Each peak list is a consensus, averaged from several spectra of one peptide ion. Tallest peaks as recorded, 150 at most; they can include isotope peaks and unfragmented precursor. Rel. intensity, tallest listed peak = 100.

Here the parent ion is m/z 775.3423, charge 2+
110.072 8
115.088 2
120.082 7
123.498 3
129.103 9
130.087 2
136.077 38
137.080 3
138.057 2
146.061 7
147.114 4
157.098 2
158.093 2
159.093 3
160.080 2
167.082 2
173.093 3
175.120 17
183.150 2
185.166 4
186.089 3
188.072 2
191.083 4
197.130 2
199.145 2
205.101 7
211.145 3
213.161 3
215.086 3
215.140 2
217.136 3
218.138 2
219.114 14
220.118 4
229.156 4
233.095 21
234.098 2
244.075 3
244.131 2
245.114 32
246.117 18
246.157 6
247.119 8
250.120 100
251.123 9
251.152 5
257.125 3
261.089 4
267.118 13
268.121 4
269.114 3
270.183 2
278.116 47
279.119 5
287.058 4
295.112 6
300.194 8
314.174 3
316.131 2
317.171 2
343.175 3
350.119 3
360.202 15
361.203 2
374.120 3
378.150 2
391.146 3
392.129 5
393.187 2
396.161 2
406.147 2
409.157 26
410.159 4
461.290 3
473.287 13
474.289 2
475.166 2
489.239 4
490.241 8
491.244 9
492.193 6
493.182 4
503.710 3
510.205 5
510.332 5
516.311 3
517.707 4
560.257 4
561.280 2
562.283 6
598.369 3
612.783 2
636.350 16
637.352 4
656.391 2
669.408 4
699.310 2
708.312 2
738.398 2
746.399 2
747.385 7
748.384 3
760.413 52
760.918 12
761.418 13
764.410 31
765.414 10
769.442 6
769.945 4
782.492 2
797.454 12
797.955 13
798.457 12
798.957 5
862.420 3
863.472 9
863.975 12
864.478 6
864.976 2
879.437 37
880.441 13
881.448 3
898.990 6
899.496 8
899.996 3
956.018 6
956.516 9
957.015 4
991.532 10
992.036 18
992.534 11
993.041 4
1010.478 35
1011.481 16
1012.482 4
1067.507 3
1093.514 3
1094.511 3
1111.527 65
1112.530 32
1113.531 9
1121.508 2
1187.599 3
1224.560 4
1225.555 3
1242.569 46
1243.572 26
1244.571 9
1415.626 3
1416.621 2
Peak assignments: y1 +R = 175.120, y2 +A = 246.157, y3 +N = 360.202, y4 +L = 473.287, y5 +Y = 636.350, y6 +Q = 764.410, b2 +NY = 278.116, b3 +M = 409.157, b4 +T = 510.205, y1-NH3 = 158.093, y3-NH3 = 343.175, y6-NH3 = 747.385, b2-NH3 = 261.089, b3-H2O = 391.146, b3-NH3 = 392.129, b4-H2O = 492.193, b4-NH3 = 493.182, a2 = 250.120, YMT-H2O internal = 378.150, YMT internal = 396.161, Y immonium = 136.077, Y immonium 13C = 137.080, a2 13C = 251.123, b2 13C = 279.119, y3 13C = 361.203, b3 13C = 410.159, y4 13C = 474.289, y5 13C = 637.352, y6-NH3 13C = 748.384, y6 13C = 765.414
Best hit: NYMTM(ox)EQYLNAR (firm, 99%)
Theoretical neutral mass: 1548.6701 Da; Explained intensity: 30%; Residues the ladder does not order: N1-Y2, M5-E6

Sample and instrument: Species of origin: Escherichia coli. Fragmentation | HCD.